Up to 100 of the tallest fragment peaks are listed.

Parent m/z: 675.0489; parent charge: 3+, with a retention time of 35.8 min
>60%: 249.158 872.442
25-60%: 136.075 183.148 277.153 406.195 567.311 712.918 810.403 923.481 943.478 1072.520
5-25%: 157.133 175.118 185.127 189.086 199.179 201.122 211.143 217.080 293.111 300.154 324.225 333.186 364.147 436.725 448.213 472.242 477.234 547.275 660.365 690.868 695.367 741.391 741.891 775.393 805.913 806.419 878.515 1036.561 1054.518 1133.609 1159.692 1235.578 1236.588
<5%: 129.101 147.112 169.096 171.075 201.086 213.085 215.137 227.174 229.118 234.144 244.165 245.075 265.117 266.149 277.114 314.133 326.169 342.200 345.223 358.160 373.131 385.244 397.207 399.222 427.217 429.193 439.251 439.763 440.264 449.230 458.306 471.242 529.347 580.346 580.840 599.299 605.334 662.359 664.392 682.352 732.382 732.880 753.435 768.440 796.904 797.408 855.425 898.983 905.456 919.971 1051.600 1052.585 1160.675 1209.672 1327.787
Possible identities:
* LLDEQPPAPAIPGQRPVPK	strong
Chemical formula: C92H151N25O26
Calculated mass: 2022.1262 Da
Mass error: -0.7 ppm
Intensity explained: 14%
Bond coverage: 9 of 18
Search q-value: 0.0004
Source protein: SWI/SNF chromatin-remodeling accessory subunit 2 (swsn-2.2, O02101)
Organism: Caenorhabditis elegans
Order not fixed by the main ion series: P7-A8, P9-I11, P12-V17
Labelled peaks: 129.10 = y1-H2O, 147.11 = y1, 199.18 = a2, 227.17 = b2, 244.17 = y2, 342.20 = b3, 439.76 = y8++, 440.26 = y8++ iso1, 471.24 = b4, 580.35 = y11++, 599.30 = b5, 664.39 = y13++, 712.92 = y14++, 768.44 = y15-NH3++, 775.39 = b7-H2O, 878.52 = y8, 898.98 = y17++, 943.48 = b9-H2O, 1159.69 = y11, 1327.79 = y13

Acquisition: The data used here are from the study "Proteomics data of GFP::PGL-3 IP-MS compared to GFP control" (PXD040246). Source organism: Caenorhabditis elegans. Experimental condition: material: embryos; treatment: heat stress (26 °C); extract: GFP-Trap immunoprecipitation. Protease: trypsin. The fragmentation method was HCD, and the measurements were made on Orbitrap Exploris 480.